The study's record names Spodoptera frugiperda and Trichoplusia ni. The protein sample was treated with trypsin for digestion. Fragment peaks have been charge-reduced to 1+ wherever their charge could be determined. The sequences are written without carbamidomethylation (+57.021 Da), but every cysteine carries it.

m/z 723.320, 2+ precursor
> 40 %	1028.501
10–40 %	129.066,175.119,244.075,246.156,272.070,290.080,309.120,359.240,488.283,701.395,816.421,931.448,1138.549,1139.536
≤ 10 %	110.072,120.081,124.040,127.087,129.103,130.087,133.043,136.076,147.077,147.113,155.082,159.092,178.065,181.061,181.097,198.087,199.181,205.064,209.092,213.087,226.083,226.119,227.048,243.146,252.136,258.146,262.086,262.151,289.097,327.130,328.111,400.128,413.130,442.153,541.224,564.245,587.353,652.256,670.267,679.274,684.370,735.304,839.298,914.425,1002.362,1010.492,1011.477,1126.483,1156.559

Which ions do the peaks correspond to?
175.119 -> y1 +R; 246.156 -> y2 +A; 359.240 -> y3 +I; 488.283 -> y4 +E; 587.353 -> y5 +V; 701.395 -> y6 +N; 816.421 -> y7 +D; 931.448 -> y8 +D; 1028.501 -> y9 +P; 1156.559 -> y10 +Q; 290.080 -> b2 +EC; 684.370 -> y6-NH3; 914.425 -> y8-NH3; 1010.492 -> y9-H2O; 1011.477 -> y9-NH3; 1138.549 -> y10-H2O; 1139.536 -> y10-NH3; 272.070 -> b2-H2O; 400.128 -> b3-H2O; 262.086 -> a2; 213.087 -> internal PD; 226.119 -> internal QP; 289.097 -> internal CQ; 328.111 -> internal PDD; 541.224 -> internal PDDNV; 670.267 -> internal PDDNVE; 133.043 -> Imm-C(cam)

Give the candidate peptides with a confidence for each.
ECQPDDNVEIAR 99%

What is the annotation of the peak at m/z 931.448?
The annotation at m/z 931.448 is y8, which stands for the last 8 residues (DDNVEIAR), charge 1+.

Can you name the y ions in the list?
y1, y2, y3, y4, y5, y6, y7, y8, y9 and y10.

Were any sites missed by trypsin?
The peptide contains none.

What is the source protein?
Kinesin-like protein KIF20B isoform X1 (LOC118276358, A0A9R0EDD0, Spodoptera frugiperda), residues 1139 to 1150 (other genes whose proteins hold it: 1).